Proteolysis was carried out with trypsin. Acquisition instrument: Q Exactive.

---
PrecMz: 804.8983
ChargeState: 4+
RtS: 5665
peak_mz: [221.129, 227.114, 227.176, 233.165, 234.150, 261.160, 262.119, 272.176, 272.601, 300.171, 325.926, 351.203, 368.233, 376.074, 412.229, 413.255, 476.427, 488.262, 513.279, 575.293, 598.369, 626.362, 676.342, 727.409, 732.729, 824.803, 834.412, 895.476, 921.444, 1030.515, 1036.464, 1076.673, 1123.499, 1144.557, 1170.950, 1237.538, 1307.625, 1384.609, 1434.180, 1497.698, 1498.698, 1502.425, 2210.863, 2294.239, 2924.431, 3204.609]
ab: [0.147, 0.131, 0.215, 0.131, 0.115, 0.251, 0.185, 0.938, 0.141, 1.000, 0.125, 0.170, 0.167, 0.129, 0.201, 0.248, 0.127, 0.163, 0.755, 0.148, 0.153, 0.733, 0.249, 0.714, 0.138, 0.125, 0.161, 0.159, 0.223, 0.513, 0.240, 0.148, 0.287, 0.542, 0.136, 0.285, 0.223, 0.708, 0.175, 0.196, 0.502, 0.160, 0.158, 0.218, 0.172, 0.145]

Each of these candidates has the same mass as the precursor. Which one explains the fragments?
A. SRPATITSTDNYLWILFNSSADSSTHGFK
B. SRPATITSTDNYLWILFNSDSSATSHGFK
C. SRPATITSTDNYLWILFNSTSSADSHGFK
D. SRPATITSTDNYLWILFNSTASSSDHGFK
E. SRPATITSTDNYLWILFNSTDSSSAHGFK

Result: B, SRPATITSTDNYLWILFNSDSSATSHGFK. Matched b and y fragment ions: 15 for A, 18 for B, 15 for C, 14 for D and 14 for E.

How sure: near certain, 99%
Assignments: {"227.114": "b2-NH3", "227.176": "internal-IL", "233.165": "internal-LF-CO", "261.160": "internal-LF", "262.119": "internal-FN", "272.176": "internal-LW-CO", "300.171": "internal-LW", "351.203": "y3", "412.229": "b4", "413.255": "internal-LWI", "488.262": "y4", "513.279": "b5", "575.293": "y5", "598.369": "a6", "626.362": "b6", "676.342": "y6", "727.409": "b7", "834.412": "y8", "921.444": "y9", "1030.515": "b10", "1036.464": "y10", "1123.499": "y11", "1144.557": "b11", "1237.538": "y12", "1307.625": "b12", "1384.609": "y13", "1497.698": "y14"}